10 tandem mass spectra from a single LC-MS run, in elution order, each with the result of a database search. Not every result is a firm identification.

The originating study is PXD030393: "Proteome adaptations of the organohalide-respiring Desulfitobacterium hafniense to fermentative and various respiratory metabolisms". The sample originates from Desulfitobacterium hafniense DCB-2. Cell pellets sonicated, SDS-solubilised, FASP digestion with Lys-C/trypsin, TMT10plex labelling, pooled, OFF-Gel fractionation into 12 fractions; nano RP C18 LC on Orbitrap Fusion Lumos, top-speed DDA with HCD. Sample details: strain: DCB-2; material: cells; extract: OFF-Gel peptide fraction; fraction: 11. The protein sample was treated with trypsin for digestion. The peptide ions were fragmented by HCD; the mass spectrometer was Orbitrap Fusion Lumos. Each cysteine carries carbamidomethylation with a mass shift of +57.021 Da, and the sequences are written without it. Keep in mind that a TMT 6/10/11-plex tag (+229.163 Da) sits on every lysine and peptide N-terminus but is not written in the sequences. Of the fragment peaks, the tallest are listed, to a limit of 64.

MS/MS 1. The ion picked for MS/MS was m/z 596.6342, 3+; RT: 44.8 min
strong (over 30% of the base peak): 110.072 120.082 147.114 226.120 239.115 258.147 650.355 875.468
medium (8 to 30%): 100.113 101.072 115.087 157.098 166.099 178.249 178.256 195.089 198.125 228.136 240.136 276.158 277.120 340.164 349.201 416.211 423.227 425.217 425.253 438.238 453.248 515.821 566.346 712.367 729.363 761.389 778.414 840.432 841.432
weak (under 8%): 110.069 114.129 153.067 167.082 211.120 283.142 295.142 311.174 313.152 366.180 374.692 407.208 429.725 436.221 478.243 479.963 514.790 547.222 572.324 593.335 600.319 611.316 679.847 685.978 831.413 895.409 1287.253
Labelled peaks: none
Proposed sequence: no reliable match

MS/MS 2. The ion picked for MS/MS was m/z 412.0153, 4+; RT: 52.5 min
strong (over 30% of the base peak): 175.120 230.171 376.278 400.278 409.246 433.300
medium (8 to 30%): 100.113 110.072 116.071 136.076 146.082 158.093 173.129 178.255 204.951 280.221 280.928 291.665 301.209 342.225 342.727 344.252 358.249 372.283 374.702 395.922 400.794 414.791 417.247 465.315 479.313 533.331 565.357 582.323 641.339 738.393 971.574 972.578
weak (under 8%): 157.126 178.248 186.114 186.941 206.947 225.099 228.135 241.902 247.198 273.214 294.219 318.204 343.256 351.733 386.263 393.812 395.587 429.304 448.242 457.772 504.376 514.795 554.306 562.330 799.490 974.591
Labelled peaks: none
Proposed sequence: unknown

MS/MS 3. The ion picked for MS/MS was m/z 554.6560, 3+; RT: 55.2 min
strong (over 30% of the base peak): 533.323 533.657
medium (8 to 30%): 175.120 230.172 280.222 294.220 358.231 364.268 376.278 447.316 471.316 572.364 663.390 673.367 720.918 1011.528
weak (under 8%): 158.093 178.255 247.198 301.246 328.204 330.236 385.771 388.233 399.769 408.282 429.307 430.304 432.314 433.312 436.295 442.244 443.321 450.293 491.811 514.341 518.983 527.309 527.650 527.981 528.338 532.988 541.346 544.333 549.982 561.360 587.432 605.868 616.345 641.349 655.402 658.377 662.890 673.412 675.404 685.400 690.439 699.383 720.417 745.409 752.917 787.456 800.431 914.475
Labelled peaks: 175.120 y1 +R; 388.233 y3 +NV; 616.345 y5 +VE; 587.432 b1 +K; 294.220 b1++; 399.769 b3++ +PN; 450.293 b4++ +T; 158.093 y1-NH3; 699.383 y6-CH4SO; 800.431 y7-CH4SO; 914.475 y8-CH4SO; 1011.528 y9-CH4SO; 533.323 prec-CH4SO+++; 230.172 tag ion
Proposed sequence: KPNTM[Oxidation]VENVR
Certainty: likely, 70%
Close rivals: something unlisted (long shot, 30%)

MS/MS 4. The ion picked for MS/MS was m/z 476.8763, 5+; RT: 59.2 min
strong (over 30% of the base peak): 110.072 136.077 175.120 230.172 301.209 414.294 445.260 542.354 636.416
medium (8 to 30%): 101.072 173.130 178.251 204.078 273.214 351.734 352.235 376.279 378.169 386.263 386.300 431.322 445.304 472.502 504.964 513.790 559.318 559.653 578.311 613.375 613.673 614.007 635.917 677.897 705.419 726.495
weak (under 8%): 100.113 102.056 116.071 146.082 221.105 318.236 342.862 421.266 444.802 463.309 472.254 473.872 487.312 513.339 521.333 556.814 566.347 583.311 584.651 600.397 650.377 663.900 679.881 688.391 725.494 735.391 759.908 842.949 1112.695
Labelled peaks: 175.120 y1 +R; 445.260 y6++; 513.790 y7++ +H; 342.862 y7+++; 578.311 y8++ +E; 504.964 y9+++ +K; 559.318 y10+++ +Y; 613.673 y11+++ +Y; 301.209 b1 +A; 414.294 b2 +I; 542.354 b3 +Q; 705.419 b4 +Y; 613.375 b6++ +YK; 677.897 b7++ +E; 688.391 b4-NH3; 273.214 a1; 386.300 a2; 487.312 internal KE; 521.333 internal YK; 650.377 internal YKE; 101.072 immonium Q; 102.056 immonium E; 110.072 immonium H; 136.077 immonium Y; 230.172 tag ion; 559.653 y10+++ 13C; 614.007 y11+++ 13C
Proposed sequence: AIQYYKEHGNKGER
Certainty: near certain, 98%
Close rivals: none found
PTMs: only the fixed ones
Bond coverage: 9 of 13
Organism: Desulfitobacterium hafniense

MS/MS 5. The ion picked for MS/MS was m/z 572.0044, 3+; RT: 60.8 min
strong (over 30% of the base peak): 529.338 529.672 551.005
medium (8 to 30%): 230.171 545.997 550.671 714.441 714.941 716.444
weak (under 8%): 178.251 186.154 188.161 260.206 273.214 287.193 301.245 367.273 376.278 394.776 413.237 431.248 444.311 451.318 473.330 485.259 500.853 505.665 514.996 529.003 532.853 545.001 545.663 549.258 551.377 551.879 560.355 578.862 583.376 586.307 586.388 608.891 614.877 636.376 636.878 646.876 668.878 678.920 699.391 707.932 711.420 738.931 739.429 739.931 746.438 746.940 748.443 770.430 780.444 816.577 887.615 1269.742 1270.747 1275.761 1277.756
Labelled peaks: 376.278 y1 +K; 367.273 y2++ +K; 532.853 y5++ +LAM[Oxidation]; 583.376 y6++ +T; 287.193 b1 +G; 549.258 b3 +M[Oxidation]D; 816.577 y3-CH4SO; 887.615 y4-CH4SO; 500.853 y5-CH4SO++; 551.377 y6-CH4SO++; 485.259 b3-CH4SO; 586.307 b4-CH4SO; 699.391 b5-CH4SO; 770.430 b6-CH4SO; 550.671 prec-CH4SO+++; 230.171 tag ion; 551.879 y6-CH4SO++ 13C
Proposed sequence: GM[Oxidation]DTLAM[Oxidation]KK
Certainty: toss-up, 55%
Close rivals: something unlisted (toss-up, 45%)

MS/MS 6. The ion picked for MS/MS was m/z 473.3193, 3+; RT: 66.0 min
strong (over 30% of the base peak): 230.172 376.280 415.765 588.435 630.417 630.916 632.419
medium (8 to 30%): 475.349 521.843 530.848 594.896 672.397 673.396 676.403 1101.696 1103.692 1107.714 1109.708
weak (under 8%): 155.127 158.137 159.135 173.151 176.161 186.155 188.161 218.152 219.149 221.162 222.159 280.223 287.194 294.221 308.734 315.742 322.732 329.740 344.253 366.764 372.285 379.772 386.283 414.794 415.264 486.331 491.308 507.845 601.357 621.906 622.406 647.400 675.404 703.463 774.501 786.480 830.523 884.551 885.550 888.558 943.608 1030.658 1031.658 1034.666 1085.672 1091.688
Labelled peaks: 376.280 y1 +K; 475.349 y2 +V; 588.435 y3 +L; 703.463 y4 +D; 774.501 y5 +A; 287.194 b1 +G; 322.732 b2++ +K; 830.523 b4 +AD; 415.765 b4++; 943.608 b5 +L; 521.843 b6++ +V; 230.172 tag ion
Proposed sequence: GKADLVK
Certainty: very likely, 95%
Close rivals: none found
PTMs: only the fixed ones
Bond coverage: 6 of 6
Organism: Desulfitobacterium hafniense

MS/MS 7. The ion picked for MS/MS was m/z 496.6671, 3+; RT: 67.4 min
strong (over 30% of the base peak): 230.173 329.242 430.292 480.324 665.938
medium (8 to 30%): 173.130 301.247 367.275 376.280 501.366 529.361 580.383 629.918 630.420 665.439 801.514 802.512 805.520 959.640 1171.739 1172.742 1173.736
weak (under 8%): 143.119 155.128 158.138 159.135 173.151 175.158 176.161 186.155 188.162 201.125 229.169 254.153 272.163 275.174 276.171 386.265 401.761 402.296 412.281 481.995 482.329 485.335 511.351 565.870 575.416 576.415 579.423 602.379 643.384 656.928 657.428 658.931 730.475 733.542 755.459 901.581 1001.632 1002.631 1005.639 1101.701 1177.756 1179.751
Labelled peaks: 376.280 y1 +K; 733.542 y2 +K; 367.275 y2++; 959.640 y4 +PE; 480.324 y4++; 580.383 y6++ +TV; 329.242 b1 +V; 430.292 b2 +T; 529.361 b3 +V; 755.459 b5 +PE; 412.281 b2-H2O; 511.351 b3-H2O; 301.247 a1; 402.296 a2; 501.366 a3; 230.173 tag ion
Proposed sequence: VTVPEKK
Certainty: likely, 70%
Close rivals: something unlisted (long shot, 30%)

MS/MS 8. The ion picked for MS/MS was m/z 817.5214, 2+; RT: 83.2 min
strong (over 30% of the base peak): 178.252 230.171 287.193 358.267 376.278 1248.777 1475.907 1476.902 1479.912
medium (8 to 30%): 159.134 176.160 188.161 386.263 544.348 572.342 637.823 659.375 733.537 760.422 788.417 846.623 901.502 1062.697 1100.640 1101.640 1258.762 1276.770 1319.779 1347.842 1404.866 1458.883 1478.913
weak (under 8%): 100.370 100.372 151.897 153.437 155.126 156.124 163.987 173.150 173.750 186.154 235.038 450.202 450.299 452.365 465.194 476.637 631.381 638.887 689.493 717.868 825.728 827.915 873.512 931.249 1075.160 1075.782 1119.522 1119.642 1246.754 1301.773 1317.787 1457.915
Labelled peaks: 376.278 y1 +K; 733.537 y2 +K; 846.623 y3 +L; 1062.697 y5 +SE; 1248.777 y6 +W; 1347.842 y7 +V; 287.193 b1 +G; 386.263 b2 +V; 572.342 b3 +W; 659.375 b4 +S; 788.417 b5 +E; 901.502 b6 +L; 1258.762 b7 +K; 358.267 a2; 544.348 a3; 631.381 a4; 760.422 a5; 873.512 a6; 230.171 tag ion
Proposed sequence: GVWSELKK
Certainty: very likely, 95%
Close rivals: none found
PTMs: only the fixed ones
Bond coverage: 7 of 7
Organism: Desulfitobacterium hafniense

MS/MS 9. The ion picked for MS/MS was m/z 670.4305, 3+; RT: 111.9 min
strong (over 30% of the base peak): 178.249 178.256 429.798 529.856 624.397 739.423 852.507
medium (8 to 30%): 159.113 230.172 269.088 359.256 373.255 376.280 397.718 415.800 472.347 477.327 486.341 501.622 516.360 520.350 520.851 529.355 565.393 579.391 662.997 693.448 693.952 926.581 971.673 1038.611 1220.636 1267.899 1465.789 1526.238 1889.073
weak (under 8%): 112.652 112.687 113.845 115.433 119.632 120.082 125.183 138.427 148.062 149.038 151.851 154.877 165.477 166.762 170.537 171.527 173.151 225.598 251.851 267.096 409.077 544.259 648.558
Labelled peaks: 376.280 y1 +K; 477.327 y2 +T; 624.397 y3 +F; 739.423 y4 +D; 852.507 y5 +L; 1038.611 y7 +SV; 373.255 b3++ +KGT; 429.798 b4++ +L; 971.673 b5 +L; 486.341 b5++; 529.856 b6++ +S; 579.391 b7++ +V; 693.448 b9++ +LD; 359.256 y1-NH3; 520.851 b6-H2O++; 120.082 immonium F; 230.172 tag ion
Proposed sequence: KGTLLSVLDFTK
Certainty: near certain, 99%
Close rivals: none found
PTMs: only the fixed ones
Bond coverage: 9 of 11
Organism: Desulfitobacterium hafniense

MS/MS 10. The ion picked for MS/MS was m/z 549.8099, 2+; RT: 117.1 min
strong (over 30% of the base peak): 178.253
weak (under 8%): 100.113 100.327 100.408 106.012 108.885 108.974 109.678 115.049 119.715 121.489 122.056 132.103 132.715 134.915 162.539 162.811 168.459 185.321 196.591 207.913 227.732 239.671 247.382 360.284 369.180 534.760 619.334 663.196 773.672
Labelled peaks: none
Proposed sequence: unidentified